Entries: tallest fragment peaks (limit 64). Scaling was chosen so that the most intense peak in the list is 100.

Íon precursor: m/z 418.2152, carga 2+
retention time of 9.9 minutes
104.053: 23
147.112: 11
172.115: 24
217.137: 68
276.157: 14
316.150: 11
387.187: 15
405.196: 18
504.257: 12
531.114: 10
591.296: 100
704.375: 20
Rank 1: MLSDIEK [35%]; else MISDIEK [35%]; else MSLEVEK [30%]
Measured neutral mass: 834.416 Da
Assignments, taking the likeliest candidate: 147.11 = y1 +K, 276.16 = y2 +E, 504.26 = y4 +DI, 591.30 = y5 +S, 704.38 = y6 +L, 217.14 = a2, 316.15 = int. LSD, 104.05 = imm. M

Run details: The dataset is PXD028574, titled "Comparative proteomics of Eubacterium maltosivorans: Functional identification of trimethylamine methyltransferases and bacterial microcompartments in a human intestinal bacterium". Biological source: Eubacterium maltosivorans. Cell pellets were sonicated, reduced (DTT), denatured (urea), alkylated (acrylamide), cleaned up by PAC on speedbeads, trypsin-digested overnight; peptides analysed by nanoLC-MS/MS on an Orbitrap Exploris 480. Experimental condition: material: cells; medium: basal medium with 2.5 g/L peptone and 2.5 g/L yeast extract; treatment: carnitine; dose: 20 mM; time: late exponential phase. Protein digestion was performed with trypsin. The fragmentation method was HCD, and the measurements were made on Orbitrap Exploris 480.